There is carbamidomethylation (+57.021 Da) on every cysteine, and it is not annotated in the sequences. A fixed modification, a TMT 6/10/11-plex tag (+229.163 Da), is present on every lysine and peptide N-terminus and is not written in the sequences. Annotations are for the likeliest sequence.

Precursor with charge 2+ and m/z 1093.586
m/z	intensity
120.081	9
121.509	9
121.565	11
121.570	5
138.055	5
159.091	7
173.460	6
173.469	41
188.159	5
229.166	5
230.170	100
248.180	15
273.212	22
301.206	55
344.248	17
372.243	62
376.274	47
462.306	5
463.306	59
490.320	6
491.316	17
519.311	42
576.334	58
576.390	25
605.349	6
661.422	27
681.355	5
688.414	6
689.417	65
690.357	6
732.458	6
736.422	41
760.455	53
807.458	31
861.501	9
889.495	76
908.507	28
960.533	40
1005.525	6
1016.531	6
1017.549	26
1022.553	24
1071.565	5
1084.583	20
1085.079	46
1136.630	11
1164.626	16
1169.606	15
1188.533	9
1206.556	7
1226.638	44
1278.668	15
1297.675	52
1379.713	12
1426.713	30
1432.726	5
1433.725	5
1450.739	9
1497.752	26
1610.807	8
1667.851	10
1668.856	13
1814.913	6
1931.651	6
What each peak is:
ion	m/z
y1	376.274
y2	463.306
y3	576.390
y4	736.422
y5	807.458
y6	908.507
y7	1022.553
y8	1169.606
y9	1226.638
y10	1297.675
y11	1426.713
y12	1497.752
y14	1667.851
y15	1814.913
b1	301.206
b2	372.243
b3	519.311
b4	576.334
b5	689.417
b6	760.455
b7	889.495
b8	960.533
b9	1017.549
b10	1164.626
b11	1278.668
b12	1379.713
b13	1450.739
y7-NH3	1005.525
b13-H2O	1432.726
b13-NH3	1433.725
a1	273.212
a2	344.248
a3	491.316
a5	661.422
a6	732.458
a7	861.501
a10	1136.630
parent-H2O++	1084.583
parent-NH3++	1085.079
immonium F	120.081
intact tag	230.170
y14 13C	1668.856
Candidate: AAFGLAEAGFNTACISK (99%)
Modifications: only the fixed ones
Formula: C92[13C]8H158N22[15N]2O28S
Calculated monoisotopic mass: 2185.1607 Da
Share of listed intensity explained: 88%
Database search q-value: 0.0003
Species: Chaetomium thermophilum
Order not shown by the fragments: none

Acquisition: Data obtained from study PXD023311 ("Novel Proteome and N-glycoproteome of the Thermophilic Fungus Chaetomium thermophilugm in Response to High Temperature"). Biological source: Thermochaetoides thermophila. The protease used was trypsin. Which instrument and fragmentation? Q Exactive Plus and HCD.